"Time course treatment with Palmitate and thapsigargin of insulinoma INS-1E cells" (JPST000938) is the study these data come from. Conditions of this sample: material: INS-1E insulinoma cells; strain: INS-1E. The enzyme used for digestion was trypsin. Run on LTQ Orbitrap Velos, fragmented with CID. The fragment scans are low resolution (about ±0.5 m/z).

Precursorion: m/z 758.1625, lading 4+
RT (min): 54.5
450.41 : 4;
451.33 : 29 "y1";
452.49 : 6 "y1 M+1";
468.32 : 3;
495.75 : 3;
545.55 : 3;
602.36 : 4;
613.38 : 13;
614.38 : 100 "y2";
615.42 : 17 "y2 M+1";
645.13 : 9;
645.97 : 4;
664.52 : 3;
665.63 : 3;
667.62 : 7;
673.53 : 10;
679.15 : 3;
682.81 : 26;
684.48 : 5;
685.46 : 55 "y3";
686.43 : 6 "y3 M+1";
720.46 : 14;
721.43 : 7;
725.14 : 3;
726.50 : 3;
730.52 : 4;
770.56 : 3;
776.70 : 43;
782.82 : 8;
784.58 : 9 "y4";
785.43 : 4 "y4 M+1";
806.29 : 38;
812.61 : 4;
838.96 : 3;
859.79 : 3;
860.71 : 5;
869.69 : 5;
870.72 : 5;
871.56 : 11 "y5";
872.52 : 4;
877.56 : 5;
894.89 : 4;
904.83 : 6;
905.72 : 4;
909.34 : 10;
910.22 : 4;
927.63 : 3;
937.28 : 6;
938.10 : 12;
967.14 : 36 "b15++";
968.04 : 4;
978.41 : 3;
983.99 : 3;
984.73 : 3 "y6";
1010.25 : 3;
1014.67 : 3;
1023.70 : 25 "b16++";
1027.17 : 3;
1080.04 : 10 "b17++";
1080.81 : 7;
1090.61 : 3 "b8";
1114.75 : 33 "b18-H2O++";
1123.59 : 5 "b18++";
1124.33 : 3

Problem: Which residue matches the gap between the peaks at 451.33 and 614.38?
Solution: The interval measures 163.05 and matches tyrosine (Y), residue mass 163.06.

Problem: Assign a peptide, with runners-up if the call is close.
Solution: [+304.2054]-AVTEQGAELSNEERNLLSVAYK[+304.2054] (confident)

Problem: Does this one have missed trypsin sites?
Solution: missed=1; after R14.